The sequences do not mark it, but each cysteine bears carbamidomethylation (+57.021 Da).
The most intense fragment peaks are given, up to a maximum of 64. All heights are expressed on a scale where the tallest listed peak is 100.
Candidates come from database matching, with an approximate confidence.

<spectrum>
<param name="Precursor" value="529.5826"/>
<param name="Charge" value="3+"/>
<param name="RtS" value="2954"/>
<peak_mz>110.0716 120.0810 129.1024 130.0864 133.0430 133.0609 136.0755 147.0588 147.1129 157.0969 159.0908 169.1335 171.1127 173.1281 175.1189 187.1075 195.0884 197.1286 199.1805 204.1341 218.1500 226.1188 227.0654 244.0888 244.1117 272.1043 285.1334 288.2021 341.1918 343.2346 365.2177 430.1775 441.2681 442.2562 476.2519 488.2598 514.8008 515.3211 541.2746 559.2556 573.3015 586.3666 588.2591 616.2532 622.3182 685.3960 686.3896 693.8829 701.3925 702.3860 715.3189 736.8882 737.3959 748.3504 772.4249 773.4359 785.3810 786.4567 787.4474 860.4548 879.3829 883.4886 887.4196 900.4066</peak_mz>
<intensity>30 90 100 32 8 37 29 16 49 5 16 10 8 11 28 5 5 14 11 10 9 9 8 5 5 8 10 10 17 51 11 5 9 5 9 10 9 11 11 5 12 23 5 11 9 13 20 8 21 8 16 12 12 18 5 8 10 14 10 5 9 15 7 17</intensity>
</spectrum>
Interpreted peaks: 147.1129 is y1 | 218.1500 is y2 | 365.2177 is y3 | 622.3182 is y5 | 785.3810 is y6 | 900.4066 is y7 | 244.0888 is b2 | 129.1024 is y1-H2O | 130.0864 is y1-NH3 | 476.2519 is y4-NH3 | 227.0654 is b2-NH3 | 120.0810 is immonium F | 136.0755 is immonium Y
Putative peptide: DQSDKIDYEQFAK, probability 99%
Calculated monoisotopic mass: 1585.7260 Da
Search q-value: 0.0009
Protein's organism: Dreissena polymorpha
Neutral mass: 1585.726 Da
Residues the ladder does not order: D1-Q2, S3-I6, E9-Q10

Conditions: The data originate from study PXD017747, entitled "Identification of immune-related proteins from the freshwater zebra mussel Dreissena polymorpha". The sample material stems from Dreissena polymorpha. The enzyme used for digestion was trypsin. Tandem mass spectra were obtained on Q Exactive HF.